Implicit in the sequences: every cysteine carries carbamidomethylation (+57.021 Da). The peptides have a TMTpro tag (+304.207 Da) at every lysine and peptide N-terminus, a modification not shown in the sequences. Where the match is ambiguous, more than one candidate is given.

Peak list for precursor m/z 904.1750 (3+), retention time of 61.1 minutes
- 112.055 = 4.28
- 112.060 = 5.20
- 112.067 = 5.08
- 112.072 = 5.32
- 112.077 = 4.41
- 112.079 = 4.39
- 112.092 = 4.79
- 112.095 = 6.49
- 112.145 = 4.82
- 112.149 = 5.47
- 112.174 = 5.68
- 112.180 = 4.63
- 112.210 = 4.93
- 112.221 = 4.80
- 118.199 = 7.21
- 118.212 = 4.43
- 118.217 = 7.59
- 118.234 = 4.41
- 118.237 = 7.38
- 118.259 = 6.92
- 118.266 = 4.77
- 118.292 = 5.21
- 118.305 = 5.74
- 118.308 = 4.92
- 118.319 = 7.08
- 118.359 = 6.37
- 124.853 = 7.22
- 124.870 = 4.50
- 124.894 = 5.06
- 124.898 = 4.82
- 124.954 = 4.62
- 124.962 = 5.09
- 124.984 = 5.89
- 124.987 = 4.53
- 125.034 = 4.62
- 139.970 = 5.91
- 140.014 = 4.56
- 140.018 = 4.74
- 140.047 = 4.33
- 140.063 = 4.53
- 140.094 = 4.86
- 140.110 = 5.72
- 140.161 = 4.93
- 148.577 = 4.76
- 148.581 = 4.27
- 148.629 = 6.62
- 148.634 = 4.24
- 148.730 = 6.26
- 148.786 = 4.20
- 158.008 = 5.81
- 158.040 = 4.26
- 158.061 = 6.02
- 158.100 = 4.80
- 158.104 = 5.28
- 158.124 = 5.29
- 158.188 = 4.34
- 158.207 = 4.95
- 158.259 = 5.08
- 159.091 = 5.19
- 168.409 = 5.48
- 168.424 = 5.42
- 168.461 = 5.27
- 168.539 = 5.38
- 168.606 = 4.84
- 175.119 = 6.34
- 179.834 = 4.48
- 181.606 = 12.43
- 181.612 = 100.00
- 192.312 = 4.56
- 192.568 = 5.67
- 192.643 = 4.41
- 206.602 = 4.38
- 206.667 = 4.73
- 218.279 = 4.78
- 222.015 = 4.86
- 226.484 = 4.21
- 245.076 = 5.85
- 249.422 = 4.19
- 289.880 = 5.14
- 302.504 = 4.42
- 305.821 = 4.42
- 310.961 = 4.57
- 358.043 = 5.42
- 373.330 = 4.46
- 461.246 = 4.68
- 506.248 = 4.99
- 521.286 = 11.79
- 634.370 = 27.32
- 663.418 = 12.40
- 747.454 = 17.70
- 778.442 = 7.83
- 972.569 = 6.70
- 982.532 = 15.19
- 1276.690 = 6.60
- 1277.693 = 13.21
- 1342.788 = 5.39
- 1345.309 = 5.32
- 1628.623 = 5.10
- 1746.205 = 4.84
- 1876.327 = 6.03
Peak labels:
175.119 y1
663.418 y5
778.442 y6
982.532 y14++
521.286 b2
634.370 b3
747.454 b4
972.569 b7
159.091 imm W
Match: SELLPAGWNNNKDLYVLR
Confidence in the match: 0.90
Elemental formula: C111[13C]14H198N28[15N]4O34
Calculated mass: 2709.5099 Da
Share of listed intensity explained: 16%
Bond coverage: 7 of 17
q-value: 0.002
Measured neutral mass: 2709.503 Da

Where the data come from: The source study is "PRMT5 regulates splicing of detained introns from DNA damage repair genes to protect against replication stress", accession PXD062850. Sampled organism(s): Homo sapiens. The study asks why Merkel cell carcinoma cells are sensitive to PRMT5 inhibition. Cells were treated with a PRMT5 inhibitor for 4, 8 or 12 days and profiled by multiplexed TMT proteomics, alongside CRISPR screening and transcriptome analysis of detained intron splicing. Sample details: material: Merkel cell carcinoma cells. Enzyme: trypsin. The mass spectrometer used was Orbitrap Eclipse, with HCD as the fragmentation method.